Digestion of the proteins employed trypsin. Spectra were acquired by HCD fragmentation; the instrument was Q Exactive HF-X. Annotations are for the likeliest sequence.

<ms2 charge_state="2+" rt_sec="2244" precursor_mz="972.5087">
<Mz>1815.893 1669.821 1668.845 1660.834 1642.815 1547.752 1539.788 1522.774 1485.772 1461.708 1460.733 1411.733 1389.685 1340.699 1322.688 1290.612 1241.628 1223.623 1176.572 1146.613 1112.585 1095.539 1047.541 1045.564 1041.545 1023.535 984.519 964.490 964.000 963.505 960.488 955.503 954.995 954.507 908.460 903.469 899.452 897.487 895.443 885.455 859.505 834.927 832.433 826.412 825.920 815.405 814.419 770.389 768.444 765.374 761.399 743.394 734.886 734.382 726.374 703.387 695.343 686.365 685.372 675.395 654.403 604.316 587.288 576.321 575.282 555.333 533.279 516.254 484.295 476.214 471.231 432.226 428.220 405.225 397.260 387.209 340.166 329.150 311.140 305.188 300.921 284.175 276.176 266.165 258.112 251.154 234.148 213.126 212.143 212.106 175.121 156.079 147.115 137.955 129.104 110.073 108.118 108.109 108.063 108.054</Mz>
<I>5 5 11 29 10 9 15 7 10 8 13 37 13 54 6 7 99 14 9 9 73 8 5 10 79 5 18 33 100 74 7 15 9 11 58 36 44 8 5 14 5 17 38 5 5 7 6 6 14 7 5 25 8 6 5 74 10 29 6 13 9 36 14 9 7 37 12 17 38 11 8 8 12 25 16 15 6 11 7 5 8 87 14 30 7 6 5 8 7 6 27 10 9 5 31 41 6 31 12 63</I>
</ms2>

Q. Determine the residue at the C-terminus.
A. Lysine, written K.

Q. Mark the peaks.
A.
147.12: y1
284.18: y2
397.26: y3
484.30: y4
555.33: y5
654.40: y6
768.44: y7
897.49: y8
984.52: y9
1041.55: y10
1112.59: y11
1241.63: y12
1340.70: y13
1411.73: y14
1539.79: y15
1668.85: y16
834.93: y16++
1815.89: y17
908.46: y17++
276.18: b2
533.28: b4
604.32: b5
703.39: b6
832.43: b7
903.47: b8
960.49: b9
1176.57: b11
1290.61: b12
1389.69: b13
695.34: b13++
1460.73: b14
1547.75: b15
1660.83: b16
899.45: b17++
129.10: y1-H2O
266.17: y2-H2O
1023.54: y10-H2O
1223.62: y12-H2O
1322.69: y13-H2O
1522.77: y15-NH3
761.40: y15-H2O++
825.92: y16-H2O++
826.41: y16-NH3++
387.21: b3-H2O
516.25: b4-NH3
587.29: b5-NH3
685.37: b6-H2O
686.37: b6-NH3
814.42: b7-H2O
815.41: b7-NH3
885.46: b8-H2O
765.37: b15-H2O++
1642.82: b16-H2O
576.32: a5
675.40: a6
963.51: precursor-H2O++
964.00: precursor-NH3++
251.15: internal-LH
258.11: internal-EQ
311.14: internal-EQA-H2O
329.15: internal-EQA
428.22: internal-EQAV
110.07: imm H

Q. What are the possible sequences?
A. KFEQAVEAGSENVASLHK
Est. probability: 0.99